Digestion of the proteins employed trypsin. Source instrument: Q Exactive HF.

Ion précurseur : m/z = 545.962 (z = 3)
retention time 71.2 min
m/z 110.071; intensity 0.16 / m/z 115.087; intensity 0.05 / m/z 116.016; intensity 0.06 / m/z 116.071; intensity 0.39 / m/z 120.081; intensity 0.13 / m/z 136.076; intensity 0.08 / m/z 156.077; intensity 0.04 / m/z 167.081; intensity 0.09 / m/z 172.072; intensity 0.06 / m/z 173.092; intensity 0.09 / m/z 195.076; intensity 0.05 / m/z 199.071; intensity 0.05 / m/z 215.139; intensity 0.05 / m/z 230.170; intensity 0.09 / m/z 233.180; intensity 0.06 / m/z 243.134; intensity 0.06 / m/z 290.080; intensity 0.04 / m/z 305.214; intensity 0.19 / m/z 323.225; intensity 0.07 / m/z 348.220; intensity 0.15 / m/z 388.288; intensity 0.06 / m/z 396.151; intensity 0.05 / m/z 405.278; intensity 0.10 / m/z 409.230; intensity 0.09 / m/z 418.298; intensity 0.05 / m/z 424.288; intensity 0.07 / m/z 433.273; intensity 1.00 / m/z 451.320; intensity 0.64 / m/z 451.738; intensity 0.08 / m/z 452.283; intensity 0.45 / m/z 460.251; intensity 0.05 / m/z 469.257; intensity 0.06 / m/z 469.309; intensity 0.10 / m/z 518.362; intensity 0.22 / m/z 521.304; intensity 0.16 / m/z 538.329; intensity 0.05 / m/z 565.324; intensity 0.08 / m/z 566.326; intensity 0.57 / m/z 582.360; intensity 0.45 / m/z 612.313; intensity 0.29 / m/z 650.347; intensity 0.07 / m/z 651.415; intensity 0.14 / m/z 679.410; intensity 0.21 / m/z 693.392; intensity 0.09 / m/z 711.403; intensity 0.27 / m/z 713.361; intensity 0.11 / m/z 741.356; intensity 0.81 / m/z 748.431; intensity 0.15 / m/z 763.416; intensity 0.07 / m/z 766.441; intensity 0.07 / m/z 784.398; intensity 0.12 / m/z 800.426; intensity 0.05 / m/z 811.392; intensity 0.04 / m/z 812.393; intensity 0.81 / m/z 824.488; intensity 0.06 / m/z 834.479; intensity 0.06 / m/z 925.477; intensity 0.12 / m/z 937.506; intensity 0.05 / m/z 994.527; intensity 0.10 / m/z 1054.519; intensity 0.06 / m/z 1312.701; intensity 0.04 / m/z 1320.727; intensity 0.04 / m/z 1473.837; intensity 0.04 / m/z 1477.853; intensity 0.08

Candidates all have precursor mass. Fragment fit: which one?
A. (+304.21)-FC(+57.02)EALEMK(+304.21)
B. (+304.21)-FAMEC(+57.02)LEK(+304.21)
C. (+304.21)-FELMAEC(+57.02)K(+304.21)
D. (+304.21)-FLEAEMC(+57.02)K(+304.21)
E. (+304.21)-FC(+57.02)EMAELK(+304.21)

A ((+304.21)-FC(+57.02)EALEMK(+304.21)). Ion matches (b and y): 10 for A, 2 for B, 2 for C, 2 for D and 4 for E.

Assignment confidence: confident
Fragment matches: {"812.393": "b4", "741.356": "b3", "451.320": "y1", "452.283": "b1", "582.360": "y2", "612.313": "b2", "711.403": "y3", "305.214": "whole tag", "120.081": "imm F", "925.477": "b5", "784.398": "a4", "713.361": "a3", "693.392": "y3-H2O", "424.288": "a1", "824.488": "y4", "243.134": "int LE", "1054.519": "b6", "215.139": "int LE-CO", "290.080": "int C(+57.02)E"}